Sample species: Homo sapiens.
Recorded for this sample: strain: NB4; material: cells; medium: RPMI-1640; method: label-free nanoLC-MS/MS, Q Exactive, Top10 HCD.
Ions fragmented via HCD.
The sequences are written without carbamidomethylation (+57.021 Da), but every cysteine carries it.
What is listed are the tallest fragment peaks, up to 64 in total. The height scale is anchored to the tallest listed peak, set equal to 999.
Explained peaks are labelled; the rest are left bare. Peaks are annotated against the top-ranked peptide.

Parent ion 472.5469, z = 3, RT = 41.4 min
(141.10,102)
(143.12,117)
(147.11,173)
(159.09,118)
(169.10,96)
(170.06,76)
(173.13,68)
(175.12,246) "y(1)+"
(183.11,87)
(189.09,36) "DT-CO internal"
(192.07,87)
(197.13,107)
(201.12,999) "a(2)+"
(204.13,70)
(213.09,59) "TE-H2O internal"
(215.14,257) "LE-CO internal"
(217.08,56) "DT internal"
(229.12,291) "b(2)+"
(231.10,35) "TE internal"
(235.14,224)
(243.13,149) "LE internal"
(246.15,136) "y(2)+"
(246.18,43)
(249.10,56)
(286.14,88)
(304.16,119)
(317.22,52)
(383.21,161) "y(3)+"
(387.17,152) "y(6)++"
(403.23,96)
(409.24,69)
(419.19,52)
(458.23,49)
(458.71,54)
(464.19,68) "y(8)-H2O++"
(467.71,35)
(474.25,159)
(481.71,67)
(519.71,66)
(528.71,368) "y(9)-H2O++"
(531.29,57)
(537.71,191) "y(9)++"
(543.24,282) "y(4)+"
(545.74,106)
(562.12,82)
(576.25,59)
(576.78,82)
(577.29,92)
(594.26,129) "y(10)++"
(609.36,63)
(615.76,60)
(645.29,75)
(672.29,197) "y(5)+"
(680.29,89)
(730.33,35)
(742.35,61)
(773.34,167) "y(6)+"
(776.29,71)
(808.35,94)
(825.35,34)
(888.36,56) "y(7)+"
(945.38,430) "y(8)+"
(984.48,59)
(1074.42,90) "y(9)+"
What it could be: {"DLLEGDTECHAR": "99%"}
Modified residues: only the fixed ones; Formula: C56H90N18O23S; Calculated monoisotopic mass: 1414.6147 Da; Backbone bonds with an ion: 10 of 11; Neutral mass: 1414.619 Da